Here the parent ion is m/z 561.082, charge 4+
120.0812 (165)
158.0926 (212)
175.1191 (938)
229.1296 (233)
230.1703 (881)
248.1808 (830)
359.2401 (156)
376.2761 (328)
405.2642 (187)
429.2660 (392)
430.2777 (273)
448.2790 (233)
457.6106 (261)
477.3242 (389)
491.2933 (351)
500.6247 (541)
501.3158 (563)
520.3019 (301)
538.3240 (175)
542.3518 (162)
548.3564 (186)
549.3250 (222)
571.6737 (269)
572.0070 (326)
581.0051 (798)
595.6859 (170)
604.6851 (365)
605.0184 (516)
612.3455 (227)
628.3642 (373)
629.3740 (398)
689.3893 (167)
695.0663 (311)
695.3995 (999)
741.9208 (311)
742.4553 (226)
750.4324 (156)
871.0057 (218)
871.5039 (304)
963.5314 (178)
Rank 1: (+229.16)-AQLGRK(+229.16)EEELQAALAR
Estimated probability: 99%
Modifications: a TMT 6/10/11-plex tag on the N-terminus and a TMT 6/10/11-plex tag on K6; Chemical formula: C91[13C]8H171N27[15N]2O29; Theoretical neutral mass: 2240.3007 Da; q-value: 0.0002; Order not fixed by the main ion series: A1-Q2, G4-E8, L14-A15
Peaks accounted for: 158.0926: y1-NH3+, 175.1191: y1+, 229.1296: y2-NH3+, 230.1703: cleaved tag, 359.2401: y3+, 429.2660: b2+, 430.2777: y4+, 457.6106: b8+++, 500.6247: b9+++, 501.3158: y5+, 538.3240: b10+++, 542.3518: b3+, 548.3564: b6-NH3++, 581.0051: b11+++, 604.6851: b12+++, 605.0184: y14+++, 612.3455: y6-NH3+, 628.3642: b13+++, 629.3740: y6+, 741.9208: b9-NH3++, 742.4553: y7+, 750.4324: b9++, 871.0057: b11++, 871.5039: y8+

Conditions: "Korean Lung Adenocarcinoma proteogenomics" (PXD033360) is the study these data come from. The sample comes from Homo sapiens. Sample details: material: lung tissue; clinical group: never-smoker lung adenocarcinoma without EGFR or ALK alteration; extract: tryptic peptides, high-pH reversed-phase fraction, global proteome; fraction: 1. Enzyme used for proteolysis: trypsin. Instrument = Q Exactive; fragmentation = HCD.